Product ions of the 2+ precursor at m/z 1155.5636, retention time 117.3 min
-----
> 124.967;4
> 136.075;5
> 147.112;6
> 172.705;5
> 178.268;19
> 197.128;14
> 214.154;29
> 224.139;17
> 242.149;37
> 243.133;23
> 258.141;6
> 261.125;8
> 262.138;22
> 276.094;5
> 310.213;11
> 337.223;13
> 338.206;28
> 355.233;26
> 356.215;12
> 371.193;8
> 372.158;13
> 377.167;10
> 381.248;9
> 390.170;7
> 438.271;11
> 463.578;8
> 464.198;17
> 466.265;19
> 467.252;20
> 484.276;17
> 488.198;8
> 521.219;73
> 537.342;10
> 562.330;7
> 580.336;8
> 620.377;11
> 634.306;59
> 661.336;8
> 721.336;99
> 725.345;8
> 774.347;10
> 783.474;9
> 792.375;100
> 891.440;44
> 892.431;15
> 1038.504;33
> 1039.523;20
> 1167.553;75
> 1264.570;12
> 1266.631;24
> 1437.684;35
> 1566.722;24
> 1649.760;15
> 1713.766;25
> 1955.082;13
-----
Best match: QLLELM[+15.9949]EGNVEFVASLGSDDK
Probability correct: 0.99
Mods: oxidation on M6; Calculated mass: 2309.1097 Da; Precursor mass error: +1.3 ppm; Matched intensity: 80%; Bond coverage: 18 of 20; Order not fixed by the main ion series: Q1-L2, G8-N9
Ion assignments:
ion	m/z
y1	147.112
a2	214.154
b2-H2O	224.139
b2	242.149
LE internal	243.133
LM[+15.9949] internal	261.125
y2	262.138
b3-H2O	337.223
b3-NH3	338.206
b3	355.233
LLE internal	356.215
ELM[+15.9949]-H2O internal	372.158
y3	377.167
ELM[+15.9949] internal	390.170
y4	464.198
b4-H2O	466.265
b4-NH3	467.252
b4	484.276
y5	521.219
b5-NH3	580.336
y6	634.306
y7	721.336
y8	792.375
y9	891.440
y10	1038.504
y11	1167.553
y12	1266.631
y14	1437.684
y15	1566.722
y16-CH4SO	1649.760
y16	1713.766

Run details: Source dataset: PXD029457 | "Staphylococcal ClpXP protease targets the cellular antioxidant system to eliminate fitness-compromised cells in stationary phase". Sample from Staphylococcus aureus. The digestion used trypsin. Acquisition instrument: Orbitrap Fusion Lumos.